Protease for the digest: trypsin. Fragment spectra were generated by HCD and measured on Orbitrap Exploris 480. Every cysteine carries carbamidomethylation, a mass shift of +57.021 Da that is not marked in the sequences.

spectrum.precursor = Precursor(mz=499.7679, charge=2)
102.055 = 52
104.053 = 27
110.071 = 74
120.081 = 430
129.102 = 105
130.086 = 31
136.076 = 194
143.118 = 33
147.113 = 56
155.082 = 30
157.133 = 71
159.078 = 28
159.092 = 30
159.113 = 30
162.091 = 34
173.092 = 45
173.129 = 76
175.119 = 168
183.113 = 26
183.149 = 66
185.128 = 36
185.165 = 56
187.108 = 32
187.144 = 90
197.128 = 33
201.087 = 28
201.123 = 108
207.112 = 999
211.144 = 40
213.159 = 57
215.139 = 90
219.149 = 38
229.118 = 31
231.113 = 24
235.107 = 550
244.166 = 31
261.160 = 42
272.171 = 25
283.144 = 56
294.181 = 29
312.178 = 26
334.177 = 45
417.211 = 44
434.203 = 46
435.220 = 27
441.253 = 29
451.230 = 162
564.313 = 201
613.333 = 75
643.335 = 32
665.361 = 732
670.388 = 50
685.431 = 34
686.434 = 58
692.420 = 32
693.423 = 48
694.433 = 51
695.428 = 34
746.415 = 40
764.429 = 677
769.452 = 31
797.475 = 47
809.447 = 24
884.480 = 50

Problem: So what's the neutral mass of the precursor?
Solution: Mass (neutral) 997.521 Da, computed as (m/z − 1.00728) × 2.

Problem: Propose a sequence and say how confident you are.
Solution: SFVTIFER
Match confidence: almost certain, 99%

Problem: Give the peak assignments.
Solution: y1 +R = 175.119, y3 +FE = 451.230, y4 +I = 564.313, y5 +T = 665.361, y6 +V = 764.429, b2 +SF = 235.107, b3 +V = 334.177, b4 +T = 435.220, y3-NH3 = 434.203, y6-H2O = 746.415, b4-H2O = 417.211, a2 = 207.112, int. VT-CO = 173.129, int. VT-H2O = 183.113, int. TI-CO = 187.144, int. TI-H2O = 197.128, int. VT = 201.123, int. TI = 215.139, int. IF = 261.160, imm E = 102.055, imm F = 120.081

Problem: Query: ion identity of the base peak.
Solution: The ion a2 gives the peak at m/z 207.112; it corresponds to the first 2 residues (SF), charge 1+, minus CO.

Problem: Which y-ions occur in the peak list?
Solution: y1, y3, y4, y5 and y6.

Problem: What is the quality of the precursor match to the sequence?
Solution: The m/z calculates to 499.7689, so the error is -2.0 ppm.